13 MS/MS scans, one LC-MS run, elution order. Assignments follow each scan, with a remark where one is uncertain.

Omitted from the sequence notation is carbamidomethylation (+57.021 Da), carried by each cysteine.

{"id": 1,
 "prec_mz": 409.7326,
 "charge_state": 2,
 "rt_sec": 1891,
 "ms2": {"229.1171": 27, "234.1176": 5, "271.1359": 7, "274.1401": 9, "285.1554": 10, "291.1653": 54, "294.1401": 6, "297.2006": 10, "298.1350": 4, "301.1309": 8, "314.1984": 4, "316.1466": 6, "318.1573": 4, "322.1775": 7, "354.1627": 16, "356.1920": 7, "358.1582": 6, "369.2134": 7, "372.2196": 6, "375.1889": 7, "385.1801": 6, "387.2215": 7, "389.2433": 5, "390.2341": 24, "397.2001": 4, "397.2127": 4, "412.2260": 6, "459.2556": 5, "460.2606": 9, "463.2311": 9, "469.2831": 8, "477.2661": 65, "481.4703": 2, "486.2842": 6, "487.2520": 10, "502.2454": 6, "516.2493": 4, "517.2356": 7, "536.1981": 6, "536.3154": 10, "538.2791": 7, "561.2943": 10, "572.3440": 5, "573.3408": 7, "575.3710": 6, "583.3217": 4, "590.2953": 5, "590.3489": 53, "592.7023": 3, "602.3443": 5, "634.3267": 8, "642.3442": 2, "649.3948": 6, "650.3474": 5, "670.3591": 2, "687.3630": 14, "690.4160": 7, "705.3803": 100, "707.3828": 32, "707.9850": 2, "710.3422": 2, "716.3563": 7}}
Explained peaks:
- 229.1171: b2
- 274.1401: y3-NH3
- 291.1653: y3
- 372.2196: y4-H2O
- 387.2215: int. LSVS
- 390.2341: y4
- 459.2556: y5-H2O
- 477.2661: y5
- 572.3440: y6-H2O
- 590.3489: y6
- 687.3630: y7-H2O
- 705.3803: y7
Match: IDLSVSGK
Probability: 0.99
Monoisotopic mass: 817.4545 Da | Matched intensity: 53% | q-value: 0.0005 | Neutral mass: 817.451 Da | Order not fixed by the main ion series: S6-K8

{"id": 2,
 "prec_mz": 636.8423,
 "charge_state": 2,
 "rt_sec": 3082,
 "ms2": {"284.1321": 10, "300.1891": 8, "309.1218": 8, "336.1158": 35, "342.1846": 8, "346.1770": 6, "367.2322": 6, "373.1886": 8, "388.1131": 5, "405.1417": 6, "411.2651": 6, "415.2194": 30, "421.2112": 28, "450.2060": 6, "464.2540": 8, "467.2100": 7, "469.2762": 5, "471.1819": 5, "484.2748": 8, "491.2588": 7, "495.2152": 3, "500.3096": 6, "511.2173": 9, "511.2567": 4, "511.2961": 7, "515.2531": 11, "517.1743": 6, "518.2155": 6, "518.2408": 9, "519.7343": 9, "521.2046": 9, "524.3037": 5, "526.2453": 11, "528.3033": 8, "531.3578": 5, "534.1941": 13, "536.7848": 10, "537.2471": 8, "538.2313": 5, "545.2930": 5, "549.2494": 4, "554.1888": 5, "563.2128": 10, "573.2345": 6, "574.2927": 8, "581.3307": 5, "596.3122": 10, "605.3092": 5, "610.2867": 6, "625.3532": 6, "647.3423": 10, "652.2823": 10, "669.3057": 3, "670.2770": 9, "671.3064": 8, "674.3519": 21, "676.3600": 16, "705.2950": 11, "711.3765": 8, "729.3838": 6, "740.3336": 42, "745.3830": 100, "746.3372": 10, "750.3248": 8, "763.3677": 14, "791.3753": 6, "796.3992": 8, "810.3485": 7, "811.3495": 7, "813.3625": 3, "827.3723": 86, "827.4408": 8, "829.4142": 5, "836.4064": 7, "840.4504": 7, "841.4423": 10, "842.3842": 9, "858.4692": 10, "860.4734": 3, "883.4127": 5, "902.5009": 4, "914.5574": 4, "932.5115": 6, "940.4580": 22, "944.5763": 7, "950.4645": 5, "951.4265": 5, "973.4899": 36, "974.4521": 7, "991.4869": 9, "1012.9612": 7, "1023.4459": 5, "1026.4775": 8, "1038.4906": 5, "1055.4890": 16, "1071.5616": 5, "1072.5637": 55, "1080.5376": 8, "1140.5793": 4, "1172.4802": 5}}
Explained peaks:
- 300.1891: b3
- 415.2194: b4
- 500.3096: a5
- 528.3033: b5
- 536.7848: y10++
- 581.3307: b6-H2O
- 674.3519: y6
- 745.3830: y7
- 840.4504: y8-H2O
- 841.4423: y8-NH3
- 858.4692: y8
- 973.4899: y9
- 1072.5637: y10
Match: SIVDLAEQNGVK
Probability: 0.90
Monoisotopic mass: 1271.6721 Da | Matched intensity: 28% | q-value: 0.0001 | Neutral mass: 1271.670 Da | Order not fixed by the main ion series: S1-I2, E7-K12

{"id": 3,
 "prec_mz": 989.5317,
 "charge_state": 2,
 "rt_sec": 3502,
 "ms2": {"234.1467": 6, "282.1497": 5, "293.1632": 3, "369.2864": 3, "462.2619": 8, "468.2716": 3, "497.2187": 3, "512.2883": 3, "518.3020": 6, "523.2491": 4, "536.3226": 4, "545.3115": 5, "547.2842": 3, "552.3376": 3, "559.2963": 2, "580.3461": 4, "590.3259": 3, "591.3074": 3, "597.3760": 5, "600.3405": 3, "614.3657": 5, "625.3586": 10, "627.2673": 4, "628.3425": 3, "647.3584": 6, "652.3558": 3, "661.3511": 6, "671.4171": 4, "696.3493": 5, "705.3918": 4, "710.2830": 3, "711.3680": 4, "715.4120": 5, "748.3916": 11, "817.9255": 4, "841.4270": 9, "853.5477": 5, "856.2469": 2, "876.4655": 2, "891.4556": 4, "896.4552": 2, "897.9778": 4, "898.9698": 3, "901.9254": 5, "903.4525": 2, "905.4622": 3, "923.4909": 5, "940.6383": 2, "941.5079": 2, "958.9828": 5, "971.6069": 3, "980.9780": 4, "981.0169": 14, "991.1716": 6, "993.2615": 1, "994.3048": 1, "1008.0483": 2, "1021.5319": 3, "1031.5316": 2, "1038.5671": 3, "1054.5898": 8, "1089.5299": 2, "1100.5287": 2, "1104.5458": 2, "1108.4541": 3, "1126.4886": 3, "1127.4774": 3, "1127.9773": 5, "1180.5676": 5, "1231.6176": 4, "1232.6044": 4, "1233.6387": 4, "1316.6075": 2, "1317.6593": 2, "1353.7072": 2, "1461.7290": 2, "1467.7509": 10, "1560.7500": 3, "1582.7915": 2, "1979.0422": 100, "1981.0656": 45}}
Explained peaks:
- 705.3918: b7-NH3
- 715.4120: y6
- 923.4909: y8-H2O
- 941.5079: y8
- 981.0169: prec-NH3++
- 1054.5898: y9
- 1353.7072: y12
- 1467.7509: y13
Match: ALIVNNPSDLPEPSKLDR
Probability: 0.90
Monoisotopic mass: 1977.0531 Da | Matched intensity: 11% | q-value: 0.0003 | Neutral mass: 1977.049 Da | Order not fixed by the main ion series: A1-N5, P7-D9, P11-E12, P13-R18

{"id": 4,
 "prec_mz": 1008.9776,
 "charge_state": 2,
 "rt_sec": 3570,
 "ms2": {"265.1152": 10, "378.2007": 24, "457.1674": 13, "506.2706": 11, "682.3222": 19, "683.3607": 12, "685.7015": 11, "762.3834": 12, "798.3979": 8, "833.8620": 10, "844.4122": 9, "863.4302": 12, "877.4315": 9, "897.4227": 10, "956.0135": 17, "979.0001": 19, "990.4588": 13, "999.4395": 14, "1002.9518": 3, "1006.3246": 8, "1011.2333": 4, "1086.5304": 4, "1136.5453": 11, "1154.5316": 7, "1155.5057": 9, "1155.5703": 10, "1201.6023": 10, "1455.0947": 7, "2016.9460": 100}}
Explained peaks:
- 265.1152: b2
- 378.2007: b3
- 506.2706: b4
- 863.4302: b8
- 1154.5316: y10
- 2016.9460: prec
Match: TYLQSGNVFVESEEEASK
Probability: 0.60
Neutral mass: 2015.941 Da

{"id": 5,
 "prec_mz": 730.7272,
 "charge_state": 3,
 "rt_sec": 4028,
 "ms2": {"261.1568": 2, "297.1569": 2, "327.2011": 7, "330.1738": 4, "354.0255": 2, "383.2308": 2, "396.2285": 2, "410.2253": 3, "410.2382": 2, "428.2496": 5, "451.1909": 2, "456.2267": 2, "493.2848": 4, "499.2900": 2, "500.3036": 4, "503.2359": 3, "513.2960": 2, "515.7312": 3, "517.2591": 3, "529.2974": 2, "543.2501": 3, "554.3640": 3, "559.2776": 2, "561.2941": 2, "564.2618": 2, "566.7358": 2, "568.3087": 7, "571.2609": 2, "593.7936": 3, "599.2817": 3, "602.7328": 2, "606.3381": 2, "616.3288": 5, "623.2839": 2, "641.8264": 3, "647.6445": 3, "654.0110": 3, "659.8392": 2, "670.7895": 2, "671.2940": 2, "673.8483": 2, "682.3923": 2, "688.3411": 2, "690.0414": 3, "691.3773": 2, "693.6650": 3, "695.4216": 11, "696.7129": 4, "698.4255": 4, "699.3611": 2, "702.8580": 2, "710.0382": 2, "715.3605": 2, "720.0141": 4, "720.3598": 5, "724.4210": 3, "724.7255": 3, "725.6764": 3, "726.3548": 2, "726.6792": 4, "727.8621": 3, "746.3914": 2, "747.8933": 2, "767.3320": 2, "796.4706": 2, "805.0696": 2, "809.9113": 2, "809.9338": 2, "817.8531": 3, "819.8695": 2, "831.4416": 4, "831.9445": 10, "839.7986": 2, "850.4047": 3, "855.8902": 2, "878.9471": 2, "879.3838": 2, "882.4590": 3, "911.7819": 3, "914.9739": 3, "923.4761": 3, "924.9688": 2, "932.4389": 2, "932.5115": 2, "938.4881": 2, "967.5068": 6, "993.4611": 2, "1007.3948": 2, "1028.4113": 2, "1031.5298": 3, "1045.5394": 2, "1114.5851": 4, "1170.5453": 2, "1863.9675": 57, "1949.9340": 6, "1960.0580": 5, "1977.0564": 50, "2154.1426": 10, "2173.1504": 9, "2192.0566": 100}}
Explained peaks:
- 327.2011: b3
- 410.2382: b4-H2O
- 428.2496: b4
- 529.2974: b5
- 568.3087: b6-H2O
- 616.3288: y11++
- 695.4216: y6
- 724.7255: prec-H2O+++
- 746.3914: y13++
- 831.4416: y15++
- 923.4761: y17-H2O++
- 1863.9675: y17
- 1977.0564: y18
Match: NVLTTGIPYHGNEVPVPLNR
Probability: 0.90
Monoisotopic mass: 2189.1593 Da | Matched intensity: 31% | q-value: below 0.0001 | Neutral mass: 2189.160 Da | Order not fixed by the main ion series: N1-V2, G6-I7, P8-Y9, H10-V14, P15-R20

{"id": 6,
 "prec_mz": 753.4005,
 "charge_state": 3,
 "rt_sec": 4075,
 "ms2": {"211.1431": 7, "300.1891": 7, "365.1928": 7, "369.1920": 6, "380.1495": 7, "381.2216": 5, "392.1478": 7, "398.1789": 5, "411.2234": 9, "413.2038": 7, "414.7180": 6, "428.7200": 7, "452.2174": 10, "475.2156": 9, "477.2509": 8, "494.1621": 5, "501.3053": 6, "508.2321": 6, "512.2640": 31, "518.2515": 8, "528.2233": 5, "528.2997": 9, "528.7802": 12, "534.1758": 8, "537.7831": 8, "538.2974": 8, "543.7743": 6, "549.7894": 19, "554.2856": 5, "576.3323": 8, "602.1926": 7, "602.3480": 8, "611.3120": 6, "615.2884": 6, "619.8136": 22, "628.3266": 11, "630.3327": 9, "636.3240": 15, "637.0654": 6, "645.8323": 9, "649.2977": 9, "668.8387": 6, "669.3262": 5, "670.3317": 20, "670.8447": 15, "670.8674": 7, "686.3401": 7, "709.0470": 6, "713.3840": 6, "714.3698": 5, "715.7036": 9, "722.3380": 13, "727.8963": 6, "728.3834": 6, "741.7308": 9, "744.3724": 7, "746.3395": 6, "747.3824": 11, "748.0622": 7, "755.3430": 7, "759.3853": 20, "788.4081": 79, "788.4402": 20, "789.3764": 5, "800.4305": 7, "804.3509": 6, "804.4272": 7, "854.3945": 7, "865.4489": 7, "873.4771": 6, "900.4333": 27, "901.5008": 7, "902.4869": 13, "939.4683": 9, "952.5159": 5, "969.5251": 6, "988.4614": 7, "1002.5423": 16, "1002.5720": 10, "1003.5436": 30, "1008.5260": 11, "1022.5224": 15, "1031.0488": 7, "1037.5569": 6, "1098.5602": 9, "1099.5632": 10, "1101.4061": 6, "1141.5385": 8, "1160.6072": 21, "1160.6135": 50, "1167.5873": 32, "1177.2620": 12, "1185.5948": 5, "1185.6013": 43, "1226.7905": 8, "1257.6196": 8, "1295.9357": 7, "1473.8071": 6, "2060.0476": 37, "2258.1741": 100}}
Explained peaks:
- 211.1431: int. PI
- 300.1891: b3
- 381.2216: y3
- 411.2234: b4-H2O
- 413.2038: int. DSPI
- 428.7200: b8++
- 512.2640: y4
- 528.7802: y9-NH3++
- 549.7894: b10++
- 619.8136: b12-H2O++
- 636.3240: y11-H2O++
- 670.3317: b13-H2O++
- 670.8447: b13-NH3++
- 747.3824: prec-H2O+++
- 759.3853: b7
- 788.4081: y6
- 865.4489: b16-NH3++
- 901.5008: y7
- 939.4683: b17++
- 952.5159: b9-NH3
- 969.5251: b9
- 1002.5423: y8
- 1098.5602: b10
- 1099.5632: b10 isotope
- 1160.6135: y10
- 1167.5873: b11-H2O
- 1185.6013: b11
- 2060.0476: y18
- 2258.1741: prec
Match: VVTEKDSPIESATIYLMHPK
Probability: 0.99
Monoisotopic mass: 2257.1664 Da | Matched intensity: 51% | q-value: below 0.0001 | Neutral mass: 2257.180 Da | Order not fixed by the main ion series: E4-S7, Y15-L16, H18-K20

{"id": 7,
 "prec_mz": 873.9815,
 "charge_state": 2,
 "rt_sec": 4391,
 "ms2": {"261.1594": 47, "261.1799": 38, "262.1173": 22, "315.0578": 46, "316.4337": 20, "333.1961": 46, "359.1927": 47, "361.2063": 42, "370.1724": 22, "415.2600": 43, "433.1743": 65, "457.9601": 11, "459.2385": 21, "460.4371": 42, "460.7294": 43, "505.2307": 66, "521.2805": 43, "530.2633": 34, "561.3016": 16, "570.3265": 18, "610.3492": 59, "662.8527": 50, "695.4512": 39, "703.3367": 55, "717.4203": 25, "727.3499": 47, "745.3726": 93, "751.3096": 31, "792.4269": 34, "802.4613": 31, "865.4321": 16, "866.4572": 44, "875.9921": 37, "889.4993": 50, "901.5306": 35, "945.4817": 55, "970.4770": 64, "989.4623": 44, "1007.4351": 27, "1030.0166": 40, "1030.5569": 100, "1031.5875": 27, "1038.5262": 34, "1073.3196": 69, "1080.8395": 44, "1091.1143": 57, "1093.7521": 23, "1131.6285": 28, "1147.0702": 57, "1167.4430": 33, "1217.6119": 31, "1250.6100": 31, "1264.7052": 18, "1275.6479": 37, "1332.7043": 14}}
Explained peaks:
- 415.2600: b4
- 745.3726: b7
- 802.4613: y7
- 889.4993: y8
- 945.4817: b9
- 1131.6285: y10
- 1332.7043: y12
Match: ISITSNEISDINLSIK
Probability: 0.90
Monoisotopic mass: 1745.9411 Da | Matched intensity: 14% | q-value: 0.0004 | Neutral mass: 1745.948 Da | Order not fixed by the main ion series: I1-T4, S5-N6, D10-K16

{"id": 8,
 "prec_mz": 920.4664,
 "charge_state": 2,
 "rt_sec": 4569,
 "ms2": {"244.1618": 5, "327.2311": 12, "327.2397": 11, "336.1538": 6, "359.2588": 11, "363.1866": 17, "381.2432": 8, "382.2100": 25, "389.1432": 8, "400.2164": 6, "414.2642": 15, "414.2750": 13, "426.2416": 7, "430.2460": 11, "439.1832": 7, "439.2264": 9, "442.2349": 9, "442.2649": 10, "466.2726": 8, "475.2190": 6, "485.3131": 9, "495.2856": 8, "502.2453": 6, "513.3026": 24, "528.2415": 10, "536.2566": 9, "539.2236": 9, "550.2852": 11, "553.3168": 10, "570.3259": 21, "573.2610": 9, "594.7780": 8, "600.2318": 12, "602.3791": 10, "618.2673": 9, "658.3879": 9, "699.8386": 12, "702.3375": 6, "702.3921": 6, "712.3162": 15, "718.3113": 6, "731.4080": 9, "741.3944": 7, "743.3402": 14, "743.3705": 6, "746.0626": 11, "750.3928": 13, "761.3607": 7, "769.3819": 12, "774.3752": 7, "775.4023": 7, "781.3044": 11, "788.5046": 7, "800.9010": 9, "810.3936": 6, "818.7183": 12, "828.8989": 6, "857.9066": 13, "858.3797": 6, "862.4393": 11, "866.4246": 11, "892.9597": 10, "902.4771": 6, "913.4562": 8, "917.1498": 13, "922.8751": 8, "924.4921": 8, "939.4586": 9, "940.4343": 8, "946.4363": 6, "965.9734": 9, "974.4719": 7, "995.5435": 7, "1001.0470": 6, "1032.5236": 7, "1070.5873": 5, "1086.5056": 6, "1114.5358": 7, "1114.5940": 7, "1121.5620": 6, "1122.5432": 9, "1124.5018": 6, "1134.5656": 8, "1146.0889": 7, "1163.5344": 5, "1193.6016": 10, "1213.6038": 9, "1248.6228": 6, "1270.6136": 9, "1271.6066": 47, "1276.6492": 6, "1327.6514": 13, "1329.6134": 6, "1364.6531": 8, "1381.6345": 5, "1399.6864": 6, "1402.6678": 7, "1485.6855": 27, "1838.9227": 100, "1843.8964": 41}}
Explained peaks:
- 363.1866: y3
- 442.2649: b5
- 495.2856: b6-H2O
- 513.3026: b6
- 570.3259: b7
- 699.8386: y12++
- 712.3162: y5
- 743.3402: y13++
- 939.4586: y7
- 1086.5056: y8
- 1270.6136: y10
- 1327.6514: y11
- 1381.6345: y12-NH3
- 1485.6855: y13
Match: GLAISAGPSFNLYWSEK
Probability: 0.99
Monoisotopic mass: 1838.9203 Da | Matched intensity: 18% | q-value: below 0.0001 | Neutral mass: 1838.918 Da | Order not fixed by the main ion series: G1-I4, P8-S9, N11-L12, Y13-W14, S15-K17

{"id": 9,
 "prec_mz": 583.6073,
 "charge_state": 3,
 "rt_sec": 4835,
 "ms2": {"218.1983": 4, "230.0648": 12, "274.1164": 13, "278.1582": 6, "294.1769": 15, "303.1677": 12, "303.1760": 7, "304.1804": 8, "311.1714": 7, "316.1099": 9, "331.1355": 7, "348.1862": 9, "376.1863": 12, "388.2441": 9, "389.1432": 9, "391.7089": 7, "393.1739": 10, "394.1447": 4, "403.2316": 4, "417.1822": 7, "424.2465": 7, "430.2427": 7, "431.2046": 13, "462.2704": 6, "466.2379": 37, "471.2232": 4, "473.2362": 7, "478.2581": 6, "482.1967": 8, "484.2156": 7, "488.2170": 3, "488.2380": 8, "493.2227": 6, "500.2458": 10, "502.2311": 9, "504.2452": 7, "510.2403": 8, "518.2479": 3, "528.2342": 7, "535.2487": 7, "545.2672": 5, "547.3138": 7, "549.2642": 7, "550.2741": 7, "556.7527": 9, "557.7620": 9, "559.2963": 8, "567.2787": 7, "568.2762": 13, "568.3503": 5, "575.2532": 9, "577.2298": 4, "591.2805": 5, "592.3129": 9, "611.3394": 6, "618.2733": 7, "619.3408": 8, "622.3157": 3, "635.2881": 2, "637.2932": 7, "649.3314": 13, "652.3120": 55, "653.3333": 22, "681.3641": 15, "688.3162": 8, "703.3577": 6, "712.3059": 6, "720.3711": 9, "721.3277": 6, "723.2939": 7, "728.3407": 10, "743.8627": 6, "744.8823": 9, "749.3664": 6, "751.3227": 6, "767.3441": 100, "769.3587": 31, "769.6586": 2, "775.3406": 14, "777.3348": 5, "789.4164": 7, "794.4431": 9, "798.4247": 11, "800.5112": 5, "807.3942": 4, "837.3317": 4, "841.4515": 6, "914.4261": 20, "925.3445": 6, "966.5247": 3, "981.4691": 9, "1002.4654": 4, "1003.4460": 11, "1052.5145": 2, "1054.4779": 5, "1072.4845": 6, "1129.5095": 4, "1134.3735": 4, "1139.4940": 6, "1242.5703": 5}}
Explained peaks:
- 303.1760: y2
- 348.1862: a3
- 376.1863: b3
- 394.1447: int. FDM
- 466.2379: y3
- 528.2342: y8-NH3++
- 556.7527: y9-NH3++
- 635.2881: y4-NH3
- 652.3120: y4
- 767.3441: y5
- 914.4261: y6
- 1054.4779: y8-H2O
- 1072.4845: y8
- 1129.5095: y9
- 1242.5703: y10
Match: IFDMLGASFDWYQR
Probability: 0.99
Monoisotopic mass: 1747.8028 Da | Matched intensity: 30% | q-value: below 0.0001 | Neutral mass: 1747.800 Da | Order not fixed by the main ion series: I1-D3, A7-S8, Q13-R14

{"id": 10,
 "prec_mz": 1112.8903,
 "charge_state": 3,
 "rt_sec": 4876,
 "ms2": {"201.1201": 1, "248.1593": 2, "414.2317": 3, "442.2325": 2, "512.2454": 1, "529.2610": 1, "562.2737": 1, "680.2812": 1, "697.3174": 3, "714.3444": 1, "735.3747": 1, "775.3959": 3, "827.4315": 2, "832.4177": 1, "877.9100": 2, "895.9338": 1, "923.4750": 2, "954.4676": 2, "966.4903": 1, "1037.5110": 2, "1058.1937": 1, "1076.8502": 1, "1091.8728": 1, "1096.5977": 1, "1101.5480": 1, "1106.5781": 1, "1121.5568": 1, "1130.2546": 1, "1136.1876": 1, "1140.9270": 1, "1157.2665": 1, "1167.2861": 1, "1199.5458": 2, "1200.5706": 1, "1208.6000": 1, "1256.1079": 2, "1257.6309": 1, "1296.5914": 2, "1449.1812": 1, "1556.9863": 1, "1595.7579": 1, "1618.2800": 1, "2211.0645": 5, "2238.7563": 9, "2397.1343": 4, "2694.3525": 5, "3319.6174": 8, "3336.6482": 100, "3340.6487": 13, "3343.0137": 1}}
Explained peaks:
- 201.1201: a2
- 248.1593: y2
- 442.2325: b4
- 529.2610: b5
- 697.3174: b7-NH3
- 714.3444: b7
- 775.3959: y14++
- 827.4315: b8
- 832.4177: y15++
- 923.4750: b9-NH3
- 954.4676: y17++
- 1037.5110: b10-NH3
- 1595.7579: b29++
- 2397.1343: y21
- 2694.3525: y24
- 3336.6482: prec
Match: LDNVSNALINNNFPFNPTDIFIEADGKDTK
Probability: 0.90
Monoisotopic mass: 3335.6310 Da | Matched intensity: 63% | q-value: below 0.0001 | Neutral mass: 3335.649 Da | Order not fixed by the main ion series: L1-V4, N10-F13, P14-F15, P17-D28

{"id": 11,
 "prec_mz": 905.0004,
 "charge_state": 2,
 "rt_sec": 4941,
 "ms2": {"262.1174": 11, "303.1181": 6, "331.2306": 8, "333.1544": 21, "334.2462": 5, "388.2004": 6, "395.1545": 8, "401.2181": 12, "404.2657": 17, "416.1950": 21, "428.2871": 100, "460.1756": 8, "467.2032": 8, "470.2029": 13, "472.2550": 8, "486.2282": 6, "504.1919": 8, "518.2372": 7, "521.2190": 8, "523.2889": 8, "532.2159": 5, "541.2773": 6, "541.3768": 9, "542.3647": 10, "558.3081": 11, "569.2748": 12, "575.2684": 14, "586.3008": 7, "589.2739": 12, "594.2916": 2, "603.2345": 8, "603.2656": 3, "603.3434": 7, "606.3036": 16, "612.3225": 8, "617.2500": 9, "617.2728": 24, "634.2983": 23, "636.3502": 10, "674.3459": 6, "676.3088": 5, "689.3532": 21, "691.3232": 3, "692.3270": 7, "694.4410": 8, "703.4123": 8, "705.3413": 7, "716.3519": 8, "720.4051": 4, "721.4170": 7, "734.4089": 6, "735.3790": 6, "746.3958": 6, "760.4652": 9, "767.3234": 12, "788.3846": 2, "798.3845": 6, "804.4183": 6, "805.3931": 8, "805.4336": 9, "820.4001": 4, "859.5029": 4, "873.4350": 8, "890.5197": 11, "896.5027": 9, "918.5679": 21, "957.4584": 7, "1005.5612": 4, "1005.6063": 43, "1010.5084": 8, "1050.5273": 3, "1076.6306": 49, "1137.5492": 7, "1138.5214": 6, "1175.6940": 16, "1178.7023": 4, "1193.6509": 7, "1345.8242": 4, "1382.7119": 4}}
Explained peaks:
- 262.1174: int. FN
- 331.2306: y3
- 333.1544: b3
- 416.1950: int. NMGL
- 428.2871: y4
- 504.1919: b5-NH3
- 521.2190: b5
- 541.3768: y5
- 606.3036: a6
- 617.2728: b6-NH3
- 634.2983: b6
- 716.3519: b7-NH3
- 804.4183: b8
- 873.4350: b9-H2O
- 896.5027: prec-NH3++
- 918.5679: y8
- 1005.6063: y9
- 1076.6306: y10
- 1137.5492: b11-H2O
- 1138.5214: b11-NH3
- 1175.6940: y11
- 1345.8242: y13
Match: AFNMGLVASTYLLPLAK
Probability: 0.99
Monoisotopic mass: 1807.9906 Da | Matched intensity: 50% | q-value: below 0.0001 | Neutral mass: 1807.986 Da | Order not fixed by the main ion series: A1-N3, T10-L12, L15-K17

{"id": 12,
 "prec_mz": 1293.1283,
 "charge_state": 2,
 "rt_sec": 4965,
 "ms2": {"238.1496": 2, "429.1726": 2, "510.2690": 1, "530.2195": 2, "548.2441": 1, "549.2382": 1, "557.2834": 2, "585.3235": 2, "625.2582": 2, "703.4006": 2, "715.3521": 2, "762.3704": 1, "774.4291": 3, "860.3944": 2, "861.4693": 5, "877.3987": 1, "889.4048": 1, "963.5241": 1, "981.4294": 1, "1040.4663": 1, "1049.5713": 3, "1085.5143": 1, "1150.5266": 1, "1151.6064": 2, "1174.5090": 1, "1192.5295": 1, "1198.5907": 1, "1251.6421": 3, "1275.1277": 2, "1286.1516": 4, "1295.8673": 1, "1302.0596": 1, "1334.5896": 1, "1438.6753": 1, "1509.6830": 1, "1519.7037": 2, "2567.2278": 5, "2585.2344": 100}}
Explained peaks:
- 548.2441: b5
- 703.4006: y6
- 762.3704: b7
- 774.4291: y7
- 861.4693: y8
- 877.3987: b8
- 1040.4663: b9
- 1251.6421: y12
- 1334.5896: b11
- 2585.2344: prec
Match: MLTDSITDYFFTTSTSASENLLK
Probability: 0.90
Monoisotopic mass: 2584.2255 Da | Matched intensity: 70% | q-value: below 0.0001 | Neutral mass: 2584.242 Da | Order not fixed by the main ion series: M1-S5, I6-T7, T12-T15, S18-K23

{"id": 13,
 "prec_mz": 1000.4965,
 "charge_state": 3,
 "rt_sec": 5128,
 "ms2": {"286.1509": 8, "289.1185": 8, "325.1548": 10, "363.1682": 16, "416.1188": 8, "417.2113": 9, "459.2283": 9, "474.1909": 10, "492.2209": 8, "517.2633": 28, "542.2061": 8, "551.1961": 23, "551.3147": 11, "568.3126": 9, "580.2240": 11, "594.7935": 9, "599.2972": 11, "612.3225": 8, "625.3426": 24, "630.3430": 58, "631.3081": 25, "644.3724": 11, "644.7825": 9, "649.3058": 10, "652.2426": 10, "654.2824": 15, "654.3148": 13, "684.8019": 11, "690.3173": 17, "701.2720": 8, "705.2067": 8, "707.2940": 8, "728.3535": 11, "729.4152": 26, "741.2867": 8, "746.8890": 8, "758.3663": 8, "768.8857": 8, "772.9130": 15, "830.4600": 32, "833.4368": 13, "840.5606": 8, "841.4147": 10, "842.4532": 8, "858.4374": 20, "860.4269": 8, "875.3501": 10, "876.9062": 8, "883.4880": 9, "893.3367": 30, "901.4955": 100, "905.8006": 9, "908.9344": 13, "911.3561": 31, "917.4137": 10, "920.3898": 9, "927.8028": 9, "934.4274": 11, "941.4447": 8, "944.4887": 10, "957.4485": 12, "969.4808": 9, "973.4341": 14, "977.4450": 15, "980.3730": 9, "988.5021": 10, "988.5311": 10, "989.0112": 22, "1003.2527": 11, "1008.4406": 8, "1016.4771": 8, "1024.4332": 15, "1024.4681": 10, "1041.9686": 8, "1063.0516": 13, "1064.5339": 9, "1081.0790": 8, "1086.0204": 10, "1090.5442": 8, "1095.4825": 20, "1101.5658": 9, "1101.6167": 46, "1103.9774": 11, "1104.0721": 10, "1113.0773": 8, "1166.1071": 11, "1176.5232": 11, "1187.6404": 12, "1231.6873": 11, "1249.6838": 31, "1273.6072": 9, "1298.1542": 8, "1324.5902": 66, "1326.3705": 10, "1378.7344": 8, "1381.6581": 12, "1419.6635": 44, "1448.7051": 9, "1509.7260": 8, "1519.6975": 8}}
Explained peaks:
- 517.2633: y5
- 551.1961: b5
- 551.3147: y11++
- 630.3430: y6
- 652.2426: b6
- 729.4152: y7
- 772.9130: y15-H2O++
- 830.4600: y8
- 883.4880: y9-H2O
- 893.3367: b9-H2O
- 901.4955: y9
- 911.3561: b9
- 944.4887: y18-NH3++
- 988.5311: y19++
- 1024.4332: b10
- 1095.4825: b11
- 1101.6167: y11
- 1166.1071: y23-NH3++
- 1324.5902: b13
- 1419.6635: b14-H2O
Match: DAFGCTSTAIAQTIANEFTVATVLTDGPK
Probability: 0.90
Monoisotopic mass: 2998.4594 Da | Matched intensity: 41% | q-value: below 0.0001 | Neutral mass: 2998.468 Da | Order not fixed by the main ion series: D1-C5, S7-A9, Q12-T13, I14-F18, T19-V20, T25-K29

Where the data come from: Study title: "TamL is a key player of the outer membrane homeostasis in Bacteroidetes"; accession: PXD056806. The material is from Flavobacterium johnsoniae. Enzyme: trypsin. Measurements were performed with timsTOF Pro as the instrument.